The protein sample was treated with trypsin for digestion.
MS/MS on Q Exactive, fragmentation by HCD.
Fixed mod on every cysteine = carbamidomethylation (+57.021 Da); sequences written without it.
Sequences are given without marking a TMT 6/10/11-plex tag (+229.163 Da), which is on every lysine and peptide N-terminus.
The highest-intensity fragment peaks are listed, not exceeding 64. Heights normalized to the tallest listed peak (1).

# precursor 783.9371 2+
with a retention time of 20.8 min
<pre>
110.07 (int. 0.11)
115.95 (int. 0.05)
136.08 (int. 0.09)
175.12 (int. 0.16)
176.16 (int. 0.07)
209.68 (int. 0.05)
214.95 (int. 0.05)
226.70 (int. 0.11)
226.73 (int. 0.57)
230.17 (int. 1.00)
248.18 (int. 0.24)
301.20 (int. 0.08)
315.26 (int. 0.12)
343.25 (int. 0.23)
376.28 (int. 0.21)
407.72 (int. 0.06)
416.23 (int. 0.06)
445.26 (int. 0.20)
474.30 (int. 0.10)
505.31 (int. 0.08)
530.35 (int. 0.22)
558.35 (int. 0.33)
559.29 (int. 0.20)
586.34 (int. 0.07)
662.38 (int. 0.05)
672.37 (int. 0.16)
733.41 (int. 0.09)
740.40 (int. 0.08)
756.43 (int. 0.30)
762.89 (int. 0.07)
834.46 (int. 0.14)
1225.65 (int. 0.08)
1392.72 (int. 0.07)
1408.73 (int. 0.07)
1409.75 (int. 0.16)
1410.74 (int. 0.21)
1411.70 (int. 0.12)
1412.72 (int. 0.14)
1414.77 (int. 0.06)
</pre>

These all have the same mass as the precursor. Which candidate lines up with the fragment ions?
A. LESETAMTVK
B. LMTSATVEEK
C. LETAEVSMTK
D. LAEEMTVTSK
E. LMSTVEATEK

B; LMTSATVEEK.

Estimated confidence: probable
Fragment assignments: tag ion (230.17), a1 (315.26), b1 (343.25), y1 (376.28), b2 (474.30), y2 (505.31), b4 (662.38), b5 (733.41), b6 (834.46)